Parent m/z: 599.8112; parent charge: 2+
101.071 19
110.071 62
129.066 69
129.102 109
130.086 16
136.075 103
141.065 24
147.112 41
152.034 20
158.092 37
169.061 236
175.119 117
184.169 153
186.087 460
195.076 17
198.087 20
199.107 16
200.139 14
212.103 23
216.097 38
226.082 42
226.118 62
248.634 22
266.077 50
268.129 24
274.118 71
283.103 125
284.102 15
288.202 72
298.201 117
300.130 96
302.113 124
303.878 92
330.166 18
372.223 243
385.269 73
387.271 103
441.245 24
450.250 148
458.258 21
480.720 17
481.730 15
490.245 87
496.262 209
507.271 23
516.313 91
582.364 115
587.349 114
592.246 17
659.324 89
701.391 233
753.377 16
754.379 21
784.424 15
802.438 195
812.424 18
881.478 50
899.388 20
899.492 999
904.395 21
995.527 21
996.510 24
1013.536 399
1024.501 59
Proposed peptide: GQNPTNAEVLR, probability 0.99
PTMs: none | Formula: C49H83N17O18 | Calculated mass: 1197.6102 Da | Precursor error: -2.0 ppm | Explained intensity: 63% | Cleavages seen: 9 of 10 | Specificity: one end was not made by the enzyme
Peak identities:
899.492	y8
186.087	b2
1013.536	y9
169.061	b2-NH3
701.391	y6
802.438	y7
450.250	y8++
283.103	b3-NH3
175.119	y1
587.349	y5
387.271	y3
300.130	b3
516.313	y4
288.202	y2
1024.501	b10
881.478	y8-H2O
216.097	TN internal
158.092	a2
441.245	y8-H2O++
996.510	y9-NH3
212.103	NP internal
507.271	y9++
995.527	y9-H2O
198.087	TN-H2O internal
101.071	Imm-Q
199.107	PT internal
784.424	y7-H2O

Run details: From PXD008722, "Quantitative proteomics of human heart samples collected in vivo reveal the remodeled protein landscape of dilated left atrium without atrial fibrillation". Sample from Homo sapiens. Conditions of this sample: material: right atrium biopsy; clinical group: mitral valve regurgitation; fraction: 4. Digestion of the proteins employed trypsin. Fragmentation by HCD; spectra measured on Q Exactive.